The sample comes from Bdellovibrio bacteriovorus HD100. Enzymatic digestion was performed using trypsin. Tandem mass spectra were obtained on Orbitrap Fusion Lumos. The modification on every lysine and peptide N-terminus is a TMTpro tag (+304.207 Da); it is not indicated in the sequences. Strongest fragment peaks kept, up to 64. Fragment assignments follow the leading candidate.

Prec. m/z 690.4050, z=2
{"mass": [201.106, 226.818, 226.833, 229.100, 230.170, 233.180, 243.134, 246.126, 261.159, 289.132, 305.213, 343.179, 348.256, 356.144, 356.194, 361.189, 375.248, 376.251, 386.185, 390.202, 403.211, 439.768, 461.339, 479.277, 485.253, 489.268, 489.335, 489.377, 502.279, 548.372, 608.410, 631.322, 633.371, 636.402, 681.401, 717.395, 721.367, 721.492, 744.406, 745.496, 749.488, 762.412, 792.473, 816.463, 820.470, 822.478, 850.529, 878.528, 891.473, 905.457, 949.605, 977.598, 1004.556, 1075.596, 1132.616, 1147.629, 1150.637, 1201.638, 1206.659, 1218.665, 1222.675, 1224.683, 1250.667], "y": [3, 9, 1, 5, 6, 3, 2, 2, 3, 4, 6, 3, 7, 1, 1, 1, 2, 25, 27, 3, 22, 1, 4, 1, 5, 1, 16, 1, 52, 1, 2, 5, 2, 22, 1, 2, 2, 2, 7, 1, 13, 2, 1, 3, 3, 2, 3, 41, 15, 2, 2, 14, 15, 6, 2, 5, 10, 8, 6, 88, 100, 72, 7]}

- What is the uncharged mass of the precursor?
  It is 1378.795 Da, since (m/z − 1.00728) × 2 gives that value.

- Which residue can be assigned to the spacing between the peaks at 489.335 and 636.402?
  Taking the difference yields 147.067, in agreement with phenylalanine (F), residue mass 147.068.

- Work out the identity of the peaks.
  201.106 (int. PM-CO), 229.100 (int. PM), 243.134 (int. LE), 261.159 (int. IF), 289.132 (y2-NH3), 305.213 (cleaved tag), 348.256 (a1), 376.251 (b1), 386.185 (y3-NH3), 390.202 (int. FLE), 403.211 (y3), 461.339 (a2), 485.253 (y4-NH3), 489.268 (int. FLEV), 489.335 (b2), 502.279 (y4), 608.410 (a3), 631.322 (y5), 636.402 (b3), 681.401 (precursor-H2O++), 721.492 (a4), 744.406 (y6), 749.488 (b4), 850.529 (a5), 878.528 (b5), 891.473 (y7), 949.605 (a6), 977.598 (b6), 1004.556 (y8)

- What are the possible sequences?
  AIFLEVPMR, probability 99%

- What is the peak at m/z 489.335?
  m/z 489.335 represents b2, namely the first 2 residues (AI), charge 1+.